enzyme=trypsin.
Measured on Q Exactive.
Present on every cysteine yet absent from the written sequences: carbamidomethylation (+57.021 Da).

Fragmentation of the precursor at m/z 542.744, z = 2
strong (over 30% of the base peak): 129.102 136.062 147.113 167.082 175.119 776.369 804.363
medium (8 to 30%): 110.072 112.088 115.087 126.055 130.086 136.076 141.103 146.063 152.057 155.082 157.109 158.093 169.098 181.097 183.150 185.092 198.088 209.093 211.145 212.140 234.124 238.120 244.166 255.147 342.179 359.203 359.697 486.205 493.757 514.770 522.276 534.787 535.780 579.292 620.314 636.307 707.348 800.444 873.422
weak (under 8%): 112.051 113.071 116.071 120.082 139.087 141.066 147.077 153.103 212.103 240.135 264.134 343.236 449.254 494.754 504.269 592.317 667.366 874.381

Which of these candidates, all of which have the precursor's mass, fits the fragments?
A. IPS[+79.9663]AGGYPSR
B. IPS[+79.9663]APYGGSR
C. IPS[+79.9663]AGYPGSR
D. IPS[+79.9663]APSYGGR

The answer is A. A count of matched b and y ions gives 8 for A, 5 for B, 6 for C and 5 for D.

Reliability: 99%
Peak identities:
- immonium R-NH3, 112.088
- immonium Y, 136.076
- y1-H2O, 157.109
- y1-NH3, 158.093
- y1, 175.119
- a2, 183.150
- b2, 211.145
- y3-NH3, 342.179
- y3, 359.203
- y9²⁺, 486.205
- p-H3PO4²⁺, 493.757
- y4, 522.276
- y5, 579.292
- y6, 636.307
- y7, 707.348
- y8-H3PO4, 776.369
- y9-H3PO4, 873.422